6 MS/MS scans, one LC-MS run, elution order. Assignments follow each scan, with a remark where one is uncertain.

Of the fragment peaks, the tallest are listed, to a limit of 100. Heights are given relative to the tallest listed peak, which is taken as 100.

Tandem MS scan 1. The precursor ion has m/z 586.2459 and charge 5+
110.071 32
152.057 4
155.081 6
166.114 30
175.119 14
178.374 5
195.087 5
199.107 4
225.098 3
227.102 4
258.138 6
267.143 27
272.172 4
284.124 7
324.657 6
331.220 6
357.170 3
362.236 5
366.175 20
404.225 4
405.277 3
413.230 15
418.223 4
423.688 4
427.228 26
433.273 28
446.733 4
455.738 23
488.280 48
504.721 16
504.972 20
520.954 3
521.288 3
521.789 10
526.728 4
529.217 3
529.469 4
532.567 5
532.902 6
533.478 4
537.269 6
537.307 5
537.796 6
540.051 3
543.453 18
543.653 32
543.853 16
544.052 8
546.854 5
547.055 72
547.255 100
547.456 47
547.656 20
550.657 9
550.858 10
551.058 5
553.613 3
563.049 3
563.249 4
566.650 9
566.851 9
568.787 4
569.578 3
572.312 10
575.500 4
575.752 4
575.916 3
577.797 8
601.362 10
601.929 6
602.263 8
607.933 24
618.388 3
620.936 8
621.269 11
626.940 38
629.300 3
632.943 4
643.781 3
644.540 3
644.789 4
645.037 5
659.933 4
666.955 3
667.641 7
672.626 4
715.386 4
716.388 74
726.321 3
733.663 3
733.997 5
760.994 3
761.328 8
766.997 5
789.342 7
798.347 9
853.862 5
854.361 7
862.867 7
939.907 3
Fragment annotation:
| m/z | ion |
|---|---|
| 175.119 | y1 |
| 331.220 | y2 |
| 166.114 | y2 2+ |
| 267.143 | y4 2+ |
| 324.657 | y5 2+ |
| 362.236 | b1 |
| 433.273 | b2 |
| 601.362 | b4 |
| 716.388 | b5 |
| 427.228 | b6 2+ |
| 455.738 | b7 2+ |
| 568.787 | b9 2+ |
| 258.138 | y4-H2O 2+ |
| 366.175 | y6-H3PO4 2+ |
| 423.688 | y7-H3PO4 2+ |
| 418.223 | b6-H2O 2+ |
| 446.733 | b7-H2O 2+ |
| 405.277 | a2 |
| 566.650 | p-H3PO4 5+ |
| 284.124 | PAD internal |
| 110.071 | imm. H |
| 566.851 | p-H3PO4 5+ isotope |
Candidate peptides:
- [TMTpro]-GAPADHGPEGSGGERHS[Phospho]DT[Phospho]DSDRR	0.45
- [TMTpro]-GAPADHGPEGS[Phospho]GGERHSDT[Phospho]DSDRR	0.25
- [TMTpro]-GAPADHGPEGSGGERHS[Phospho]DTDS[Phospho]DRR	0.15
- [TMTpro]-GAPADHGPEGS[Phospho]GGERHSDTDS[Phospho]DRR	0.10
The doubt is over which residue is modified.

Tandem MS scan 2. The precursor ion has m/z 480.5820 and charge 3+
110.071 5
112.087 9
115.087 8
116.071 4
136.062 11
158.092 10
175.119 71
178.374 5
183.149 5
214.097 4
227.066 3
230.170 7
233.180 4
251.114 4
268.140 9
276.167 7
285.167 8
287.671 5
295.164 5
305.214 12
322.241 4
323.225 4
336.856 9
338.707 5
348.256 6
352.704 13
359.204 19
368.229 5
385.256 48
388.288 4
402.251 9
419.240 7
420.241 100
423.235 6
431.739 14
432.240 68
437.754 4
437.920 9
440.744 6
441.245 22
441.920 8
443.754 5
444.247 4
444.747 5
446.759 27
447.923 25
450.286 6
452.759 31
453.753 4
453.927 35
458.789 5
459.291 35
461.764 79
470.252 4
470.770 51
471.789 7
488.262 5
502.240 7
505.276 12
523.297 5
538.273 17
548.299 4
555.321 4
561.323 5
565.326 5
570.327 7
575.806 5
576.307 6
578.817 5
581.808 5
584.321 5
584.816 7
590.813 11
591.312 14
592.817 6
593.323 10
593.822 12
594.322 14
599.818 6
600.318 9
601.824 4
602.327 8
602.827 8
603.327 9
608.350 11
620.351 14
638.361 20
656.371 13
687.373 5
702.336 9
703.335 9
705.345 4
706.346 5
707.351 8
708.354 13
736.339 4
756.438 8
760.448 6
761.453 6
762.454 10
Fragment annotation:
| m/z | ion |
|---|---|
| 175.119 | y1 |
| 385.256 | y3 |
| 736.339 | y6 |
| 420.241 | b1 |
| 548.299 | b2 |
| 352.704 | b3 2+ |
| 444.747 | b5 2+ |
| 158.092 | y1-NH3 |
| 368.229 | y3-NH3 |
| 638.361 | y6-H3PO4 |
| 461.764 | y8-H3PO4 2+ |
| 502.240 | y8-NH3 2+ |
| 687.373 | b3-NH3 |
| 584.321 | b8-H3PO4 2+ |
| 447.923 | p-H3PO4 3+ |
| 112.087 | imm. R-NH3 |
| 305.214 | whole tag |
Candidate peptides:
- [TMTpro]-DQRPSS[Phospho]PIR	0.95
Elemental formula: C51[13C]7H100N17[15N]2O21P
Theoretical neutral mass: 1438.7254 Da
Share of listed intensity explained: 34%
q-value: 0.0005
Residues whose order the peaks leave open: P4-S5, P7-I8

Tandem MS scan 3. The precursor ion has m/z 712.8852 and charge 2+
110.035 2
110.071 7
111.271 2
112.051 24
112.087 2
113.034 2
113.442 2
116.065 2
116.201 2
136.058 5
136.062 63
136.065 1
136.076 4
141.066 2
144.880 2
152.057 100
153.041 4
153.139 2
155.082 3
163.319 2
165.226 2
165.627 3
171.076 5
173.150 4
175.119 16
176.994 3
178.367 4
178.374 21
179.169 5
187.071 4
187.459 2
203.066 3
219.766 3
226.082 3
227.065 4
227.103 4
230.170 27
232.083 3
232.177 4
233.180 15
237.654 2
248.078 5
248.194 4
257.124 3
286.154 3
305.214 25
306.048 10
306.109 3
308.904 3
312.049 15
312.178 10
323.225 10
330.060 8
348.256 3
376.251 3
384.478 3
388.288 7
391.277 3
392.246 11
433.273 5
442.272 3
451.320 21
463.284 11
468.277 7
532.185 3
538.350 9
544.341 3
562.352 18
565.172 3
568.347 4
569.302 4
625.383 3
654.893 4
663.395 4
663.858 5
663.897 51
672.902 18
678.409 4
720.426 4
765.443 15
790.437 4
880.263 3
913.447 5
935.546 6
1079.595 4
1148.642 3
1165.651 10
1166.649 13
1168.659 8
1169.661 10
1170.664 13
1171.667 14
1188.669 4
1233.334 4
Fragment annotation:
| m/z | ion |
|---|---|
| 451.320 | y1 |
| 538.350 | y2 |
| 625.383 | y3 |
| 392.246 | b1 |
| 463.284 | b2 |
| 562.352 | b3 |
| 678.409 | y4-H2O |
| 765.443 | y5-H3PO4 |
| 935.546 | y7-H3PO4 |
| 468.277 | y7-H3PO4 2+ |
| 544.341 | b3-H2O |
| 663.897 | p-H3PO4 2+ |
| 305.214 | whole tag |
Candidate peptides:
- [TMTpro]-SAVS[Phospho]ASSK[TMTpro]	0.50
- [TMTpro]-SAVSAS[Phospho]SK[TMTpro]	0.50
The doubt is over which residue is modified.

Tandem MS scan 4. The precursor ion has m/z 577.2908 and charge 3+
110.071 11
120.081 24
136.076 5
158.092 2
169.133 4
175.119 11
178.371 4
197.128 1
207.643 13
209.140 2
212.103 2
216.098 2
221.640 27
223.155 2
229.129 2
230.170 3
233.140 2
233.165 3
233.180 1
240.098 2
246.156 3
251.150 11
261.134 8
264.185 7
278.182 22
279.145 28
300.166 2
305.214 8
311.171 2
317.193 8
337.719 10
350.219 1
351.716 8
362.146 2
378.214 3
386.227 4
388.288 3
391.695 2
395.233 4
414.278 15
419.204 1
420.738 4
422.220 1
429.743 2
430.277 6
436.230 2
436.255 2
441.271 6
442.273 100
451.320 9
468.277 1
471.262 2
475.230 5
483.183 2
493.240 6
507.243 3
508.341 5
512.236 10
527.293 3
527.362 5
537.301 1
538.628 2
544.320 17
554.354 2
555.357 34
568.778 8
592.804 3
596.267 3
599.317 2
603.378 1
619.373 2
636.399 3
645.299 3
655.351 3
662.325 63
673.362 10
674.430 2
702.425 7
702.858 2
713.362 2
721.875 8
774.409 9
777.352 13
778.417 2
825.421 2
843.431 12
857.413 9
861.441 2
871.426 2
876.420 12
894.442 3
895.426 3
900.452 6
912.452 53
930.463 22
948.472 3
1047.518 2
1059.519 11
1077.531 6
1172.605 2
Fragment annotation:
| m/z | ion |
|---|---|
| 175.119 | y1 |
| 246.156 | y2 |
| 317.193 | y3 |
| 430.277 | y4 |
| 544.320 | y5 |
| 673.362 | y6 |
| 774.409 | y7 |
| 861.441 | y8 |
| 442.273 | b1 |
| 221.640 | b1 2+ |
| 555.357 | b2 |
| 278.182 | b2 2+ |
| 702.425 | b3 |
| 351.716 | b3 2+ |
| 158.092 | y1-NH3 |
| 229.129 | y2-NH3 |
| 300.166 | y3-NH3 |
| 527.293 | y5-NH3 |
| 655.351 | y6-H2O |
| 843.431 | y8-H2O |
| 422.220 | y8-H2O 2+ |
| 930.463 | y9-H3PO4 |
| 1077.531 | y10-H3PO4 |
| 386.227 | b4-H3PO4 2+ |
| 429.743 | b5-H3PO4 2+ |
| 414.278 | a1 |
| 527.362 | a2 |
| 674.430 | a3 |
| 110.071 | imm. H |
| 120.081 | imm. F |
| 305.214 | whole tag |
Candidate peptides:
- [TMTpro]-HLFS[Phospho]STENLAAR	0.65
- [TMTpro]-HLFSS[Phospho]TENLAAR	0.35
The doubt is over which residue is modified.

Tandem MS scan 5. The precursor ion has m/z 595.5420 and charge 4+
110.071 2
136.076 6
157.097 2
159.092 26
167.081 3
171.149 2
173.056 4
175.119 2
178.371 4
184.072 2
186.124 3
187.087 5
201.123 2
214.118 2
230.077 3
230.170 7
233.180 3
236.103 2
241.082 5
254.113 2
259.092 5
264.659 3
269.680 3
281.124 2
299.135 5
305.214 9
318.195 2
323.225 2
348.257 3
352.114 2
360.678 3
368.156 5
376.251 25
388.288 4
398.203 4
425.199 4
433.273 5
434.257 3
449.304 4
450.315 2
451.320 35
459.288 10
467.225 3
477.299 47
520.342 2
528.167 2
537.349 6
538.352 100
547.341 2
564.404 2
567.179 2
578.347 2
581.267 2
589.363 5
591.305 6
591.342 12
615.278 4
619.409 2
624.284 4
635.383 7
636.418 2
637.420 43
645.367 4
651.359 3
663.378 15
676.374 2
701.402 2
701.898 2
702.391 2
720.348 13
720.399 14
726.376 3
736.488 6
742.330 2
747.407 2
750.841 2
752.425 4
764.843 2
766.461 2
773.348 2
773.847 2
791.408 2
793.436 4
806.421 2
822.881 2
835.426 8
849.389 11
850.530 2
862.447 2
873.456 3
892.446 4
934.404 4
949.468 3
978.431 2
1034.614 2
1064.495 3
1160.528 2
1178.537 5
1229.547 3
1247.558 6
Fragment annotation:
| m/z | ion |
|---|---|
| 451.320 | y1 |
| 538.352 | y2 |
| 269.680 | y2 2+ |
| 637.420 | y3 |
| 736.488 | y4 |
| 850.530 | y5 |
| 1034.614 | y7 |
| 376.251 | b1 |
| 477.299 | b2 |
| 663.378 | b3 |
| 720.399 | b4 |
| 835.426 | b5 |
| 892.446 | b6 |
| 949.468 | b7 |
| 1064.495 | b8 |
| 1178.537 | b9 |
| 520.342 | y2-H2O |
| 619.409 | y3-H2O |
| 459.288 | b2-H2O |
| 645.367 | b3-H2O |
| 702.391 | b4-H2O |
| 1160.528 | b9-H2O |
| 1247.558 | b10-H3PO4 |
| 348.257 | a1 |
| 449.304 | a2 |
| 635.383 | a3 |
| 173.056 | GD internal |
| 186.124 | NV-CO internal |
| 214.118 | NV internal |
| 230.077 | DN internal |
| 281.124 | PSN-H2O internal |
| 299.135 | PSN internal |
| 398.203 | PSNV internal |
| 159.092 | imm. W |
| 305.214 | whole tag |
Candidate peptides:
- [TMTpro]-ATWGDGGDNS[Phospho]PSNVVSK[TMTpro]	0.99
Elemental formula: C86[13C]14H158N23[15N]4O37P
Theoretical neutral mass: 2378.1401 Da
Share of listed intensity explained: 66%
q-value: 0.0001
Residues whose order the peaks leave open: P11-S12

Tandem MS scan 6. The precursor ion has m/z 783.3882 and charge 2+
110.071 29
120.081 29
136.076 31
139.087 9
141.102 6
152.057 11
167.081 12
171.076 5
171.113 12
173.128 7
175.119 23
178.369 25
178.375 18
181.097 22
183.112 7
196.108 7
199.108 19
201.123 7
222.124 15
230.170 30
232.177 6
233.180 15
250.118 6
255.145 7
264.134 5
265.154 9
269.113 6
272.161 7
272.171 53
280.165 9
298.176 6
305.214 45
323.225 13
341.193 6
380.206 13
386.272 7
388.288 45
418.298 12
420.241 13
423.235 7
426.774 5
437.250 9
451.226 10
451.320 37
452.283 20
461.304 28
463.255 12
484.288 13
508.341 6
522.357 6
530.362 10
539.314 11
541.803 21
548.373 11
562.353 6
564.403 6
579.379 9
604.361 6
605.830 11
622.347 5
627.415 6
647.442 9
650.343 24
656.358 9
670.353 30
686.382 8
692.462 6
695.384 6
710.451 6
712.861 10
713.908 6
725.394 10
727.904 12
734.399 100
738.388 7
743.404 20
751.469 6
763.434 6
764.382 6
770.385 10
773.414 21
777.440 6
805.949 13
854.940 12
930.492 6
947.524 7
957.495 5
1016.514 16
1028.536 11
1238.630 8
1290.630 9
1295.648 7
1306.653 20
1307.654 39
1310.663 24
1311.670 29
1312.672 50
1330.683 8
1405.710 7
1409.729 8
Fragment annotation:
| m/z | ion |
|---|---|
| 175.119 | y1 |
| 272.171 | y2 |
| 452.283 | b1 |
| 539.314 | b2 |
| 686.382 | b3 |
| 773.414 | b4 |
| 957.495 | b6 |
| 1028.536 | b7 |
| 255.145 | y2-NH3 |
| 341.193 | y3-H3PO4 |
| 695.384 | y7-H3PO4 |
| 1016.514 | y10-H3PO4 |
| 734.399 | p-H3PO4 2+ |
| 120.081 | imm. F |
| 305.214 | whole tag |
Candidate peptides:
- [TMTpro]-FSFSPSAVS[Phospho]PR	0.99
Elemental formula: C62[13C]7H106N15[15N]2O22P
Theoretical neutral mass: 1564.7611 Da
Share of listed intensity explained: 25%
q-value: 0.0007
Residues whose order the peaks leave open: P5-S6, V8-S9

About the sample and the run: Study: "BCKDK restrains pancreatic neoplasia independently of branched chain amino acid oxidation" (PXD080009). The biological material was derived from Mus musculus. Sample details: material: pancreas tissue; extract: phosphopeptide enrichment (Fe-NTA). The protease here was trypsin. Which instrument and fragmentation? Orbitrap Fusion Lumos and HCD.